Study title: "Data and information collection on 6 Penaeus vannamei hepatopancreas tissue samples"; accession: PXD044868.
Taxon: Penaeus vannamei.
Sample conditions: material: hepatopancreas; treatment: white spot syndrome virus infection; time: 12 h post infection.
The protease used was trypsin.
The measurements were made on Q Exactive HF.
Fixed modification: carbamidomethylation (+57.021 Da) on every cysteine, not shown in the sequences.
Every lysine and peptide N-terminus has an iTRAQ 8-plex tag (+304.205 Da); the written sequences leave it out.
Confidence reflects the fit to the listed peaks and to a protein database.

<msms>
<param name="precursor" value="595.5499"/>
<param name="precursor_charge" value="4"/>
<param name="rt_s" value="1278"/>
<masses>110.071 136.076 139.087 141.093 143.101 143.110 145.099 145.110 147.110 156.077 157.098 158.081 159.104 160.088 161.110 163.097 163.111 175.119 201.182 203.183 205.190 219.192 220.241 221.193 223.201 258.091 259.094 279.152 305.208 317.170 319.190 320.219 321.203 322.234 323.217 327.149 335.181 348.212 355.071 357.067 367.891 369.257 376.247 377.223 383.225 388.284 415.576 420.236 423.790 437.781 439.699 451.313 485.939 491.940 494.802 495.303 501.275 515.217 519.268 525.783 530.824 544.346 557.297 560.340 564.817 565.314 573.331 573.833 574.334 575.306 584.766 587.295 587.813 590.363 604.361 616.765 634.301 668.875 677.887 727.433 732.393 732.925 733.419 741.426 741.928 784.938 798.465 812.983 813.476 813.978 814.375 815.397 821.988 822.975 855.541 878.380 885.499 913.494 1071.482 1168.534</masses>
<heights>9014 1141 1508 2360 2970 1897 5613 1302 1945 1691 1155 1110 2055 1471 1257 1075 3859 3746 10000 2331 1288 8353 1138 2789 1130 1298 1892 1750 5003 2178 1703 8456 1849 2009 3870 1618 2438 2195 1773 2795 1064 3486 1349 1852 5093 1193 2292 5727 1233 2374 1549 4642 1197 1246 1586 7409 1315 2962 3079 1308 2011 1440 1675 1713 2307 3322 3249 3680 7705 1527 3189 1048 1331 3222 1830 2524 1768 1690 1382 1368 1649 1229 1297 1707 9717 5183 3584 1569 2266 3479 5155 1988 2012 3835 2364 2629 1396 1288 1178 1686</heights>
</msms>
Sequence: DHTGKPPCPM[Oxidation]DCAIR, firm, 99%
Modifications: oxidation on M10; Formula: C85[13C]14H163N29[15N]2O30S3; Theoretical neutral mass: 2378.1755 Da; Error: -2.1 ppm; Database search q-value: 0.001; Protein: Pacifastin light chain (C7M84_012148, A0A423SZH0); Neutral mass: 2378.170 Da
Assigned peaks: {"y1": 175.12, "y4": 519.27, "y5": 634.30, "y7": 878.38, "y7(2+)": 439.70, "y10(2+)": 616.77, "b1": 420.24, "b2": 557.30, "b2(2+)": 279.15, "b5(2+)": 574.33, "b5(3+)": 383.23, "b6(3+)": 415.58, "b8(3+)": 501.28, "y10-CH4SO(2+)": 584.77, "imm. H": 110.07}